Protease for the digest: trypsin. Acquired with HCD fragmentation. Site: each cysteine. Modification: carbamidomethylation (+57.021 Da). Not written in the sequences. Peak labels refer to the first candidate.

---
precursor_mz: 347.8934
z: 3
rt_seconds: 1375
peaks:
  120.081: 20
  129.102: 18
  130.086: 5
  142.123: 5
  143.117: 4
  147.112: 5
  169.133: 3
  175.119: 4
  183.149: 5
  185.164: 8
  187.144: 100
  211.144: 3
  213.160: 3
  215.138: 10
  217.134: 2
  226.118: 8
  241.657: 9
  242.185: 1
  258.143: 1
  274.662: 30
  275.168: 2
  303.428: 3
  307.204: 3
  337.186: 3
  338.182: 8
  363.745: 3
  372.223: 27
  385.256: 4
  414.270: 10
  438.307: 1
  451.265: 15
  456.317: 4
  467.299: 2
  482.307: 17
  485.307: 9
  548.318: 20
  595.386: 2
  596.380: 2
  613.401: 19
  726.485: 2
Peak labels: 147.112 y1 +K | 275.168 y2 +Q | 372.223 y3 +P | 485.307 y4 +L | 613.401 y5 +K | 307.204 y5^2 | 726.485 y6 +I | 363.745 y6^2 | 414.270 y7^2 +T | 215.138 b2 +TI | 129.102 y1-H2O | 130.086 y1-NH3 | 258.143 y2-NH3 | 467.299 y4-H2O | 596.380 y5-NH3 | 187.144 a2 | 183.149 int(LP-CO) | 211.144 int(LP) | 226.118 int(PQ) | 242.185 int(IK) | 456.317 int(ITIK)
Peptide candidates:
#1 TITIKLPQK [0.99]
Monoisotopic mass: 1040.6594 Da
Error: -1.0 ppm
Share of listed intensity explained: 60%
Bond coverage: 7 of 8
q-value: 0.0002
Precursor neutral mass: 1040.658 Da
Residues whose order the peaks leave open: T1-I2